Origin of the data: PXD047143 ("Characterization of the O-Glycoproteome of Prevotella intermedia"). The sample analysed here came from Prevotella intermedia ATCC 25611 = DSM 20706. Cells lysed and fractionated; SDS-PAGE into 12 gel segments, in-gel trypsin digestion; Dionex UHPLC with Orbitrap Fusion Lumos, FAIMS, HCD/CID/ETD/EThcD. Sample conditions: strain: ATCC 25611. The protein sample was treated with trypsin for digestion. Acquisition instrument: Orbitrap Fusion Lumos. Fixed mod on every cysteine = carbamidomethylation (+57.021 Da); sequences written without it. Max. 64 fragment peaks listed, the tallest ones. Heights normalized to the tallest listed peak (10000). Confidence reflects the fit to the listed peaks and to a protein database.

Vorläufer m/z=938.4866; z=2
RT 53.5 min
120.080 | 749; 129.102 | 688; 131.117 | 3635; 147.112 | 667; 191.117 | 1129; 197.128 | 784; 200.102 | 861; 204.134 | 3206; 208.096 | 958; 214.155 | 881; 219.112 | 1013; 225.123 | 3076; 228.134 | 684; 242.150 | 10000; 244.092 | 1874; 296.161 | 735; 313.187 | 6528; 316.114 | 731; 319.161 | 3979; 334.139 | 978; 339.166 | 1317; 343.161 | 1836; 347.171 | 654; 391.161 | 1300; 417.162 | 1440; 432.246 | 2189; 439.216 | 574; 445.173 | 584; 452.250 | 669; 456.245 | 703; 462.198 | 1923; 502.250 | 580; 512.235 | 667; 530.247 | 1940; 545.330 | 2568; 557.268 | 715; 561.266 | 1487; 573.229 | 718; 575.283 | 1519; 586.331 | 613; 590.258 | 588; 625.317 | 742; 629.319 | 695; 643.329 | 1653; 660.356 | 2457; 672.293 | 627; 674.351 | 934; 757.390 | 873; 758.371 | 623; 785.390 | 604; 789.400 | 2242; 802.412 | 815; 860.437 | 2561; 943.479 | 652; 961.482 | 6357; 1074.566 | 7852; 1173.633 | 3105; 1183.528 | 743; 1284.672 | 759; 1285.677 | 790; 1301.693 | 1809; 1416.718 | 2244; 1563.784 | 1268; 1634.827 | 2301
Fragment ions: 147.112 y1+ +K, 204.134 y2+ +G, 319.161 y3+ +D, 432.246 y4+ +I, 545.330 y5+ +L, 660.356 y6+ +D, 789.400 y7+ +E, 860.437 y8+ +A, 961.482 y9+ +T, 1074.566 y10+ +I, 1173.633 y11+ +V, 1301.693 y12+ +Q, 1416.718 y13+ +D, 1563.784 y14+ +F, 1634.827 y15+ +A, 242.150 b2+ +LQ, 313.187 b3+ +A, 575.283 b5+ +FD, 802.412 b7+ +QV, 129.102 y1-H2O+, 643.329 y6-NH3+, 943.479 y9-H2O+, 1284.672 y12-NH3+, 225.123 b2-NH3+, 296.161 b3-NH3+, 557.268 b5-H2O+, 785.390 b7-NH3+, 214.155 a2+, 191.117 int. AF-CO, 200.102 int. QA, 219.112 int. AF, 228.134 int. QV, 244.092 int. DQ, 316.114 int. AED, 334.139 int. AFD, 343.161 int. DQV, 347.171 int. QAF, 391.161 int. FDQ, 417.162 int. TAED, 456.245 int. DQVI, 462.198 int. QAFD, 120.080 F immonium, 1285.677 y12-NH3+ M+1
Proposed sequence: LQAFDQVITAEDLIDGK (near certain)
Elemental formula: C83H134N20O29 | Calculated mass: 1874.9626 Da | Error: -2.1 ppm | Backbone bonds with an ion: 15 of 16 | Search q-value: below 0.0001 | Protein: Tyrosine--tRNA ligase (tyrS, A0A2D3LHY2) | Protein positions: 399-415 | Protein's organism: Prevotella intermedia | Observed mass: 1874.959 Da | Residues whose order the peaks leave open: L1-Q2